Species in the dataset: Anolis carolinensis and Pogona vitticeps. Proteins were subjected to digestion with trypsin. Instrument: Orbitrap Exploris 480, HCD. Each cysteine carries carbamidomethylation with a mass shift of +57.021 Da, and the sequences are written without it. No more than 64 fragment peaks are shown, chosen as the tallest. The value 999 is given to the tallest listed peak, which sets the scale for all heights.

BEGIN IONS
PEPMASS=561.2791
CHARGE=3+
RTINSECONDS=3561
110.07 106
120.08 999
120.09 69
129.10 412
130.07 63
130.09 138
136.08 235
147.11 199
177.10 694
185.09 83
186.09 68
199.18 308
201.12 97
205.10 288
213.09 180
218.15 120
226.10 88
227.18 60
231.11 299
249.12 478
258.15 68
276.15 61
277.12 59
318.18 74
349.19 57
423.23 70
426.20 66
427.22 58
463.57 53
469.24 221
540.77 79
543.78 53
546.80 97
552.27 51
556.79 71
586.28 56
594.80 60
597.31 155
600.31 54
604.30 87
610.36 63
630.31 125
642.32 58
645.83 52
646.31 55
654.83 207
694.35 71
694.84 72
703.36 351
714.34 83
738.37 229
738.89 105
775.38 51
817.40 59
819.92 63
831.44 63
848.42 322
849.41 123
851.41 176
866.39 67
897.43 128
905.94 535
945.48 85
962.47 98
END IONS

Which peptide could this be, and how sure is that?
#1 EFPDLTKHNNHMAK, 0.99

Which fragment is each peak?
immonium H (110.07); immonium F (120.08); y1-H2O (129.10); y1-NH3 (130.09); y1 (147.11); y2-NH3 (201.12); y2 (218.15); a2 (249.12); b2 (277.12); y3 (349.19); y7++ (426.20); internal PDLT (427.22); y12+++ (469.24); y9++ (540.77); y10++ (597.31); y11-H2O++ (645.83); y11-NH3++ (646.31); y11++ (654.83); y12-H2O++ (694.35); y12-NH3++ (694.84); y12++ (703.36); y6 (714.34); b7 (831.44); y7 (851.41); y8-NH3 (962.47)